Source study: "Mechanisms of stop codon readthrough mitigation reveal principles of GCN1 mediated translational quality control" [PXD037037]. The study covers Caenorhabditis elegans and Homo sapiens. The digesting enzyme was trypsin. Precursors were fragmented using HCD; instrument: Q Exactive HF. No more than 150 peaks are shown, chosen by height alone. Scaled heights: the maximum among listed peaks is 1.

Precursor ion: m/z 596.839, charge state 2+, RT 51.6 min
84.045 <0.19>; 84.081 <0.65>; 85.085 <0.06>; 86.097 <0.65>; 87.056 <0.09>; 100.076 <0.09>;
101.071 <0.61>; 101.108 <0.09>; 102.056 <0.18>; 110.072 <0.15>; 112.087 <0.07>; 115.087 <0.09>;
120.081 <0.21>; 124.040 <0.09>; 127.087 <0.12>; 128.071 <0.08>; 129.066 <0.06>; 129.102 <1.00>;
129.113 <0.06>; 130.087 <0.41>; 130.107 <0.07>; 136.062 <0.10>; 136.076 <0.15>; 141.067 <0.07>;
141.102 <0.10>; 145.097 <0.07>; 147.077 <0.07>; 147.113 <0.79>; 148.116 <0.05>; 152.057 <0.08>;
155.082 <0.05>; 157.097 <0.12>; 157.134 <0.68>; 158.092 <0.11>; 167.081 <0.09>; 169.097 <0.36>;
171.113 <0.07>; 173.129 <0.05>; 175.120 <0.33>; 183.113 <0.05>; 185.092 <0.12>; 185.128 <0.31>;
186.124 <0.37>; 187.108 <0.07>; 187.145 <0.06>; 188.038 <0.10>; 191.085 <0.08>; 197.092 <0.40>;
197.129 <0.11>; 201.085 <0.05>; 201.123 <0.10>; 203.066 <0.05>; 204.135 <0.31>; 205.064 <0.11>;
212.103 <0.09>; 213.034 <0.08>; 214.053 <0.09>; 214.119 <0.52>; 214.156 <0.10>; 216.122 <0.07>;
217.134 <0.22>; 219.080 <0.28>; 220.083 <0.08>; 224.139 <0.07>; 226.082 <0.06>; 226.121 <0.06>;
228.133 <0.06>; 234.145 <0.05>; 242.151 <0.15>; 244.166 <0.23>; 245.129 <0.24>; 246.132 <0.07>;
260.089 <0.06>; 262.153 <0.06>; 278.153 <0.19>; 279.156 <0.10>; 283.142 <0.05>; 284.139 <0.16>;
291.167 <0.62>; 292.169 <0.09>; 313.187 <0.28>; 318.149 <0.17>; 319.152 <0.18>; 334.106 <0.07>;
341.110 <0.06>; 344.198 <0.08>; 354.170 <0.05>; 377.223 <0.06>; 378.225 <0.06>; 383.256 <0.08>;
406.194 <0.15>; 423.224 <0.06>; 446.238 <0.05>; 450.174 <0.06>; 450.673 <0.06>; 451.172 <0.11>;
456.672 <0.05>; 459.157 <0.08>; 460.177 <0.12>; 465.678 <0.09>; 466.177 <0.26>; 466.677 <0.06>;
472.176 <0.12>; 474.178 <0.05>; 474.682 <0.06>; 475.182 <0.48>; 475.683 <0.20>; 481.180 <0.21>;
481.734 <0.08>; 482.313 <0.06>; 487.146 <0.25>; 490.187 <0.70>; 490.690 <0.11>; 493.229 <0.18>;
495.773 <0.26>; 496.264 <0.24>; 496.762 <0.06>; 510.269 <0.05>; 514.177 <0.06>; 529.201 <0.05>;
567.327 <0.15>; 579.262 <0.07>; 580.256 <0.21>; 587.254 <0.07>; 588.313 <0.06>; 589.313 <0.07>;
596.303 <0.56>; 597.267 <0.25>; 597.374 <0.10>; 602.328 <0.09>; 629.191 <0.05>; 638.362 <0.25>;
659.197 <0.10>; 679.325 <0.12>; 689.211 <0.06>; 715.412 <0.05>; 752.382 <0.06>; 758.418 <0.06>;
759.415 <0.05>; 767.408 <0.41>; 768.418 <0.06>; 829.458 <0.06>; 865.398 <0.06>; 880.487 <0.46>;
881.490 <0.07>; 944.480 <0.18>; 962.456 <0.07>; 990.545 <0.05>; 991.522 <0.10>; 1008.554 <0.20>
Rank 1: ALQLEATYRK
ID confidence: 0.99
Theoretical neutral mass: 1191.6612 Da | Bonds covered: 6 of 9 | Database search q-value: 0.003 | Species: Caenorhabditis elegans | Observed mass: 1191.663 Da | Peptide ends: one end was not made by the enzyme | Residues the ladder does not order: A1-L2, T7-R9
Fragment ions: {"84.045": "E-H2O immonium", "84.081": "K-NH3 immonium", "85.085": "K-NH3 immonium iso1", "86.097": "L/I immonium", "101.071": "Q immonium", "101.108": "K immonium", "102.056": "E immonium", "112.087": "R-NH3 immonium", "129.102": "y1-H2O", "129.113": "R immonium", "130.087": "y1-NH3", "130.107": "y1-H2O iso1", "136.076": "Y immonium", "147.113": "y1", "148.116": "y1 iso1", "157.134": "a2", "185.128": "b2", "313.187": "b3", "495.773": "y8-H2O++", "496.264": "y8-NH3++", "496.762": "y8-NH3++ iso1", "567.327": "y4", "638.362": "y5", "767.408": "y6", "768.418": "y6 iso1", "880.487": "y7", "881.490": "y7 iso1", "990.545": "y8-H2O", "991.522": "y8-NH3", "1008.554": "y8"}